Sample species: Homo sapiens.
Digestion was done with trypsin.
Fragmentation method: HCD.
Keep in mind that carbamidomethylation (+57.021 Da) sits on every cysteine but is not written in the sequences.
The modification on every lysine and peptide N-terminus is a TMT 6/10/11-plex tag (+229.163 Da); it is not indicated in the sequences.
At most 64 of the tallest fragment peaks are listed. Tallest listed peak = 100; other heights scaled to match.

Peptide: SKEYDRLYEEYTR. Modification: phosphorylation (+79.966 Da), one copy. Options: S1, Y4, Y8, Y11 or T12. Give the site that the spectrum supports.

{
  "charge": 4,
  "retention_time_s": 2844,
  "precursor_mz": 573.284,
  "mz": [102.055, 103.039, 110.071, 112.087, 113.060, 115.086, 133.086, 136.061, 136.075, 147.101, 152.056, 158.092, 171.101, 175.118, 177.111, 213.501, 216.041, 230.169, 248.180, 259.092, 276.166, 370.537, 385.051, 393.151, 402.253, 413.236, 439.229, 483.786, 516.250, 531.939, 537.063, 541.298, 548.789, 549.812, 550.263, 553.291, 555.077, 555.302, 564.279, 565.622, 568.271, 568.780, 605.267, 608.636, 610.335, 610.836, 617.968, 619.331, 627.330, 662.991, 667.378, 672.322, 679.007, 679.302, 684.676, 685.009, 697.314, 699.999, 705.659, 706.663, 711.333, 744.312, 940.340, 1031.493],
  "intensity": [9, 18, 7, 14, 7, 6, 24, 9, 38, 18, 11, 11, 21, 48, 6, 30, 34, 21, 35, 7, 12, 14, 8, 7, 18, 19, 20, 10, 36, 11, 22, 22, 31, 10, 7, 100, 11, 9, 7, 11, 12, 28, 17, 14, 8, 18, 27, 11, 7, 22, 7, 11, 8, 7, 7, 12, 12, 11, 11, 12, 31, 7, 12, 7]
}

Localization to Y8 is in line with y(3) at 439.229, b(10)+++ at 617.968 and y(5) at 697.314; localization to Y11 is not. Supporting ion data: b(6)+++ at 413.236, b(5)++ at 541.298 and y(8)++ at 605.267. Fit: Y8, not Y4. The evidence from y(3) at 439.229, b(10)+++ at 617.968 and y(5) at 697.314 fits Y8 and not T12. The position is Y8, as in SKEYDRLY(ph)EEYTR.

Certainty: 0.99
Fragment assignments: 102.055 -> E immonium, 112.087 -> R-NH3 immonium, 136.075 -> Y immonium, 158.092 -> y(1)-NH3, 175.118 -> y(1), 216.041 -> Y(ph) immonium, 230.169 -> tag ion, 276.166 -> y(2), 402.253 -> b(3)++, 413.236 -> b(6)+++, 439.229 -> y(3), 483.786 -> b(4)++, 531.939 -> b(8)+++, 541.298 -> b(5)++, 548.789 -> precursor-H3PO4++++, 550.263 -> y(4)-H2O, 568.271 -> y(4), 568.780 -> precursor-H2O++++, 605.267 -> y(8)++, 610.836 -> b(6)-NH3++, 617.968 -> b(10)+++, 667.378 -> b(7)-NH3++, 672.322 -> b(11)+++, 679.302 -> y(5)-H2O, 697.314 -> y(5), 744.312 -> y(10)++, 940.340 -> y(6)